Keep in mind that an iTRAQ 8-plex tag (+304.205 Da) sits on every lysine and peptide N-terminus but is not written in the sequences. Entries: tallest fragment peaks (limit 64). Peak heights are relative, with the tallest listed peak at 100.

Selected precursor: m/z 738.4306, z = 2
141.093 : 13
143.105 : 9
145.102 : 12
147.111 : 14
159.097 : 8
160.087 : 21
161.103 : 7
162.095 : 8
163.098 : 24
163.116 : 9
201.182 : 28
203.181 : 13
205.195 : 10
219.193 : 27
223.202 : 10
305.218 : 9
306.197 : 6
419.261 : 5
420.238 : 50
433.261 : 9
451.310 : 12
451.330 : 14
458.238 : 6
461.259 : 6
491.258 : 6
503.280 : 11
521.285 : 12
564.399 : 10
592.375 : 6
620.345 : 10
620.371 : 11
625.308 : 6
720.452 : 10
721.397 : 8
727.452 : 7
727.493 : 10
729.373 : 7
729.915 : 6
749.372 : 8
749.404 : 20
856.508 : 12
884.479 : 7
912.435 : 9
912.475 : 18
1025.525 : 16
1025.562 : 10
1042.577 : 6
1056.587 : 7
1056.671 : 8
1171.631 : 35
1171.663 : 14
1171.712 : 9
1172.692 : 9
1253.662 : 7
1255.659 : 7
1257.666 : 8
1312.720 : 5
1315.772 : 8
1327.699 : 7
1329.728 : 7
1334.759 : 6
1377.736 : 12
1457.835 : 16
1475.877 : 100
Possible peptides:
1. DTVEYLK - 99%
Chemical formula: C53[13C]14H110N14[15N]2O20 | Backbone bonds with an ion: 6 of 6 | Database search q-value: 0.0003 | Protein: NADH-quinone oxidoreductase subunit D (TEU_08445, A0A097QV46) | Neutral mass: 1474.847 Da
Assigned peaks:
141.093 : 13 "?"
143.105 : 9 "?"
145.102 : 12 "?"
147.111 : 14 "?"
159.097 : 8 "?"
160.087 : 21 "?"
161.103 : 7 "?"
162.095 : 8 "?"
163.098 : 24 "?"
163.116 : 9 "?"
201.182 : 28 "?"
203.181 : 13 "?"
205.195 : 10 "?"
219.193 : 27 "?"
223.202 : 10 "?"
305.218 : 9 "?"
306.197 : 6 "?"
419.261 : 5 "?"
420.238 : 50 "b1"
433.261 : 9 "?"
451.310 : 12 "y1"
451.330 : 14 "?"
458.238 : 6 "?"
461.259 : 6 "?"
491.258 : 6 "?"
503.280 : 11 "b2-H2O"
521.285 : 12 "b2"
564.399 : 10 "y2"
592.375 : 6 "?"
620.345 : 10 "b3"
620.371 : 11 "?"
625.308 : 6 "?"
720.452 : 10 "?"
721.397 : 8 "a4"
727.452 : 7 "y3"
727.493 : 10 "?"
729.373 : 7 "?"
729.915 : 6 "precursor-NH3++"
749.372 : 8 "?"
749.404 : 20 "b4"
856.508 : 12 "y4"
884.479 : 7 "?"
912.435 : 9 "?"
912.475 : 18 "b5"
1025.525 : 16 "?"
1025.562 : 10 "b6"
1042.577 : 6 "?"
1056.587 : 7 "?"
1056.671 : 8 "?"
1171.631 : 35 "?"
1171.663 : 14 "?"
1171.712 : 9 "?"
1172.692 : 9 "?"
1253.662 : 7 "?"
1255.659 : 7 "?"
1257.666 : 8 "?"
1312.720 : 5 "?"
1315.772 : 8 "?"
1327.699 : 7 "?"
1329.728 : 7 "?"
1334.759 : 6 "?"
1377.736 : 12 "?"
1457.835 : 16 "?"
1475.877 : 100 "?"

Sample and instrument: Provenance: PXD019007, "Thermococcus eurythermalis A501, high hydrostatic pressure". Biological source: Thermococcus eurythermalis. Quantitative proteomics of the hyperthermophilic, piezophilic archaeon Thermococcus eurythermalis A501 under extreme stresses, here high hydrostatic pressure. Cells grown at 40 MPa (at 85°C and 95°C) were compared with the optimal condition (85°C, pH 7, 2.3% NaCl, 10 MPa), using quadruplicate cultures and 8-plex iTRAQ labelling. Conditions of this sample: strain: A501; material: cells; medium: Thermococcales rich medium; genome: CP008887-CP008888. The peptides result from digestion with trypsin. Recorded on TripleTOF 5600.